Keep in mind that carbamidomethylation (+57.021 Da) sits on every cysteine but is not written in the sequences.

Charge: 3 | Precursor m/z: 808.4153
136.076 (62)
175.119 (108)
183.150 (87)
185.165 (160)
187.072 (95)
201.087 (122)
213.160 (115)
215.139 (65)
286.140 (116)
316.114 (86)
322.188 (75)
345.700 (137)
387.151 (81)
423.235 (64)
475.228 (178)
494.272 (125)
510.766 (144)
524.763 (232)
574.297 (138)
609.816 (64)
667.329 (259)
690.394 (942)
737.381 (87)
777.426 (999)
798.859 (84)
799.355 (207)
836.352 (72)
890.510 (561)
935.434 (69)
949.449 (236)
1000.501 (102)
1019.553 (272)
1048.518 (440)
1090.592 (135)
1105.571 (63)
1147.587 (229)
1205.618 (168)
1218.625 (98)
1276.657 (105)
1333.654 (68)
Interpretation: LVNNAGHNEVVADAELSPVATFR
Estimated probability: 0.99
Modifications: none
Matched intensity: 86%
Bonds covered: 14 of 22
Protein: 11-beta-hydroxysteroid dehydrogenase type 2 (HSD11B2, P80365)
Location: 164-186
Species: Homo sapiens
Order taken from the database: L1-V2, N3-E9, P18-V19
What each peak is: 777.43 is y7 | 690.39 is y6 | 890.51 is y8 | 1048.52 is b10 | 1019.55 is y9 | 667.33 is b13^2 | 949.45 is b9 | 524.76 is b10^2 | 1147.59 is b11 | 475.23 is b9^2 | 1205.62 is y11 | 185.17 is a2 | 574.30 is b11^2 | 345.70 is y6^2 | 1090.59 is y10 | 494.27 is y4 | 201.09 is int(AE) | 286.14 is int(VAD) | 213.16 is b2 | 175.12 is y1 | 1276.66 is y12 | 1218.63 is b12 | 187.07 is int(AD) | 316.11 is int(DAE) | 387.15 is int(ADAE) | 322.19 is y2 | 1333.65 is b13 | 423.24 is y3 | 609.82 is b12^2

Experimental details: Derived from Homo sapiens. Sample details: material: kidney tissue; method: LC-MS/MS, Q Exactive HF. Ions fragmented via HCD.